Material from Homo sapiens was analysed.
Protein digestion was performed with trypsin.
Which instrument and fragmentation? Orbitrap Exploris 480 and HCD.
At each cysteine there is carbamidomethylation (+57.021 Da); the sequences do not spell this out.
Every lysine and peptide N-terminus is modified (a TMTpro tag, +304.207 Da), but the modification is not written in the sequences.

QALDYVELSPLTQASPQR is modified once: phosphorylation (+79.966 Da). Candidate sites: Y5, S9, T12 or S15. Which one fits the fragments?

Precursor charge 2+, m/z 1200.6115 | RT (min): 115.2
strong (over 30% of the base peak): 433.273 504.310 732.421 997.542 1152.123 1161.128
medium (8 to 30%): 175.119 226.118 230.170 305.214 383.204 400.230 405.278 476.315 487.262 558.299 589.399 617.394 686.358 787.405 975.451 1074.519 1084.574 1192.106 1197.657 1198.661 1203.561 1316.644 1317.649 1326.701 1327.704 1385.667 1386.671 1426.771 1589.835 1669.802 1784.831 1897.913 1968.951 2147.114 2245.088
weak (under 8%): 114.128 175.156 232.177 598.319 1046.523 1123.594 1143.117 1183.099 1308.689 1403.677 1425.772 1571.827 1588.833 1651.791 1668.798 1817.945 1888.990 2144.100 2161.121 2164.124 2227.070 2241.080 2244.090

The site turns out to be Y5: QALDY[Phospho]VELSPLTQASPQR. Evidence: y10 at 1084.574, y11 at 1197.657 and b7 at 1203.561. Fits Y5. Does not fit S9. The observation of y9 at 997.542, y10 at 1084.574 and b7 at 1203.561 is consistent with Y5 and inconsistent with T12. The fragment evidence, y4 at 487.262, y9 at 997.542 and y10 at 1084.574, agrees with Y5 but not with S15.

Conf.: 99%
Fragment matches: 175.12 -> y1, 226.12 -> PQ internal, 305.21 -> tag ion, 383.20 -> y3-NH3, 400.23 -> y3, 405.28 -> a1, 433.27 -> b1, 476.32 -> a2, 487.26 -> y4, 504.31 -> b2, 558.30 -> y5, 589.40 -> a3, 598.32 -> PLTQAS internal, 617.39 -> b3, 686.36 -> y6, 732.42 -> b4, 787.41 -> y7, 975.45 -> b5, 997.54 -> y9, 1046.52 -> a6, 1074.52 -> b6, 1084.57 -> y10, 1192.11 -> precursor-NH3++, 1197.66 -> y11, 1198.66 -> y11 isotope, 1203.56 -> b7, 1308.69 -> y12-H2O, 1316.64 -> b8, 1317.65 -> b8 isotope, 1326.70 -> y12, 1327.70 -> y12 isotope, 1385.67 -> b9-H2O, 1386.67 -> b9-H2O isotope, 1403.68 -> b9, 1425.77 -> y13, 1668.80 -> y14